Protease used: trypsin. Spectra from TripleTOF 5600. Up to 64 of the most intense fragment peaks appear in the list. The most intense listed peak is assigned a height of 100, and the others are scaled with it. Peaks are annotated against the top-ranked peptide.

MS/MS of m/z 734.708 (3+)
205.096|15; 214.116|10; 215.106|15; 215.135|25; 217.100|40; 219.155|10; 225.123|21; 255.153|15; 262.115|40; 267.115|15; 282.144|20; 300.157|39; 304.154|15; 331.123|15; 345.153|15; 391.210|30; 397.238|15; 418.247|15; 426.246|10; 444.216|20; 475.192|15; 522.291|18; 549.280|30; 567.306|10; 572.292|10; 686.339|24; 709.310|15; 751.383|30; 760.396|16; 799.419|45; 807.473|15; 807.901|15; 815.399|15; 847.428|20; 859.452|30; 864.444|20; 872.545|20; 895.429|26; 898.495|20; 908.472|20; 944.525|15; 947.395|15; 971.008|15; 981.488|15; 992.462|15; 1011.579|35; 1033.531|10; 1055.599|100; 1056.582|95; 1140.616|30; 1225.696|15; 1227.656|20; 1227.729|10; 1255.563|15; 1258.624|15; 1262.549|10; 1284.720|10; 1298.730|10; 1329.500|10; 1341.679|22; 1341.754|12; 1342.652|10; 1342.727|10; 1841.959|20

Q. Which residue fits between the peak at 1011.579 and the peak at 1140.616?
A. A gap of 129.037 fits glutamate (E), residue mass 129.043.

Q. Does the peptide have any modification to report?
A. Yes, namely carbamidomethylation on C7.

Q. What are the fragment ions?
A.
262.115,b2
331.123,internal NSE
549.280,y4
686.339,y5
799.419,y6
807.901,y13^2+
864.444,y14^2+
898.495,y7
971.008,y16^2+
1011.579,y8
1140.616,y9
1227.656,y10
1341.679,y11
1841.959,y15

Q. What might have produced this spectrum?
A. {"FNVNLLC[Carbamidomethyl]NSEIVLHYNPR": 0.99}

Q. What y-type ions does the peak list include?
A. y4, y5, y6, y7, y8, y9, y10, y11, y13, y14, y15 and y16.

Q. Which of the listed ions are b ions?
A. b2.